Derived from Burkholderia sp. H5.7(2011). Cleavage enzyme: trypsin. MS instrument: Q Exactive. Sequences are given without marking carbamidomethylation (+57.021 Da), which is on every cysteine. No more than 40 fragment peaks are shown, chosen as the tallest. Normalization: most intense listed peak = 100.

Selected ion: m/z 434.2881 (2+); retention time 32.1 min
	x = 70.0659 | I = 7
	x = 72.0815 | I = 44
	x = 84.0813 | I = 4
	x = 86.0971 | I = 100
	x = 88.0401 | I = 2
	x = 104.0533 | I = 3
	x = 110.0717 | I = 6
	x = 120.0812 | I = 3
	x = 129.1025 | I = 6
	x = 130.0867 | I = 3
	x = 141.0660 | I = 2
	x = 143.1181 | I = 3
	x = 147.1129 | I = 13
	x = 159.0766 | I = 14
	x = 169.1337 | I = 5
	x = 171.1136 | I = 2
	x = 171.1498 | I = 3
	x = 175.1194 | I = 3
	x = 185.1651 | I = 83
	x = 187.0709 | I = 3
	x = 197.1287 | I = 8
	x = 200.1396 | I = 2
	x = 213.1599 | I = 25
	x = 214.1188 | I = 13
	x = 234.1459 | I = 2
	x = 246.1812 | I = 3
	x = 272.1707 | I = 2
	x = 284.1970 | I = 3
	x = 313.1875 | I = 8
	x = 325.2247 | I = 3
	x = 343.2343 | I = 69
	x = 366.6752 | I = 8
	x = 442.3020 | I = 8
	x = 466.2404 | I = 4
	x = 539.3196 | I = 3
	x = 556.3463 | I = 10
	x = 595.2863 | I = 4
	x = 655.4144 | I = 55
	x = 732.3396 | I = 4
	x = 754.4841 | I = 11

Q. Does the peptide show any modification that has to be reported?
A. No modifications to list.

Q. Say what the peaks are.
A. {"P immonium": 70.07, "V immonium": 72.08, "K-NH3 immonium": 84.08, "L/I immonium": 86.10, "y1-H2O": 129.10, "y1-NH3": 130.09, "y1": 147.11, "int(VP-CO)": 169.13, "a2": 185.17, "int(VP)": 197.13, "b2": 213.16, "int(VN)": 214.12, "y2": 246.18, "int(VVN)": 313.19, "y3-H2O": 325.22, "y3": 343.23, "y4": 442.30, "y5-NH3": 539.32, "y5": 556.35, "y6": 655.41, "y7": 754.48}

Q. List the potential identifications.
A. LVVNVPVK
P(correct): 0.99

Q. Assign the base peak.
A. At m/z 86.0971 the ion is L/I immonium, which denotes the immonium ion of leucine or isoleucine.

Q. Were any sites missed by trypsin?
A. None present.